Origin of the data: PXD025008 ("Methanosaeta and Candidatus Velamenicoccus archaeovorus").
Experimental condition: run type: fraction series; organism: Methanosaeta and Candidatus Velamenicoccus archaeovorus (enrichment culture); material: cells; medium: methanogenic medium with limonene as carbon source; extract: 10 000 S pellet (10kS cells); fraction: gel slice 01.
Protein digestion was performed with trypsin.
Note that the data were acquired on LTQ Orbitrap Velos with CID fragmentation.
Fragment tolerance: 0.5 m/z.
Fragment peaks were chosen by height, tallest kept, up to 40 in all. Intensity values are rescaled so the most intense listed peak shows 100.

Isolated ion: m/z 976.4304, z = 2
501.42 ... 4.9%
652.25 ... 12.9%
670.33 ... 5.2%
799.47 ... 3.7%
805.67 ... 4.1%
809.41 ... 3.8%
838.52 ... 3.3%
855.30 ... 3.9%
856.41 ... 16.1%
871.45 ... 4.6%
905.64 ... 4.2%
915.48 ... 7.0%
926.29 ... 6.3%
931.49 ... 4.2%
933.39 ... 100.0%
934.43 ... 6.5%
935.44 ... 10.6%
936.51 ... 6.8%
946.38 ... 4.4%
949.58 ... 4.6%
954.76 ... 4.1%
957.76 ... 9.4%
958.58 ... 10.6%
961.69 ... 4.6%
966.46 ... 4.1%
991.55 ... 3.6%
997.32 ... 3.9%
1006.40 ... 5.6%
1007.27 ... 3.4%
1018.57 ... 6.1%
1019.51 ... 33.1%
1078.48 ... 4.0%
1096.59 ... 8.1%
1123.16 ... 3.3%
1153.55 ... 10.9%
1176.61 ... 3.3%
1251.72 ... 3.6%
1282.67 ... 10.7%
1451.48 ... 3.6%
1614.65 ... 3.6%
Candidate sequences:
#1 (pyro)-QVWSSVEGYPGDYYYR - 0.90
Modified residues: cyclisation to pyroglutamate on the N-terminus | Formula: C92H118N20O28 | Explained intensity: 67% | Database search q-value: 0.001 | Precursor neutral mass: 1950.846 Da
Peaks accounted for:
mz,ion
933.39,y7+
1019.51,b9+
856.41,b8+
652.25,b6-H2O+
1153.55,y9+
1282.67,y10+
1096.59,y8+
915.48,y7-H2O+
934.43,y7+ M+1
670.33,b6+
501.42,y3+
871.45,y14++
1078.48,y8-H2O+
799.47,b7+
991.55,a9+
1614.65,b14+
838.52,b8-H2O+